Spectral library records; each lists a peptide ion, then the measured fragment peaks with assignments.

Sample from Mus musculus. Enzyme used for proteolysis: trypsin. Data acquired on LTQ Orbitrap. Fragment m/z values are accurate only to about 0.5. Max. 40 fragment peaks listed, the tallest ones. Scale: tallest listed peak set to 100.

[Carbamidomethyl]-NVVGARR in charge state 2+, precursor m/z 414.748
127.0	5	?
144.0	5	a1+
172.1	15	b1+
175.1	25	y1+
184.2	5	?
225.9	5	?
243.2	52	a2+
244.3	4	?
254.1	4	b2-NH3+
271.2	37	b2+
272.1	5	?
279.8	11	y5++
329.2	5	y6++
334.5	24	?
369.2	12	?
370.1	7	?
371.3	4	?
378.1	100	?
384.6	6	?
385.5	7	?
392.7	8	?
396.2	5	?
397.2	11	?
402.5	9	y3+
406.0	24	parent-H2O++
406.6	33	parent-NH3++
442.4	20	y4-NH3+
443.4	4	y4-NH3+ 13C
459.4	29	y4+
460.5	6	y4+ 13C
498.5	10	b5+
540.4	6	y5-H2O+
541.5	51	?
542.5	14	?
558.5	64	y5+
559.5	16	y5+ 13C
654.4	25	b6+
655.5	8	b6+ 13C
672.6	14	?
673.5	6	?
Est. probability: 90%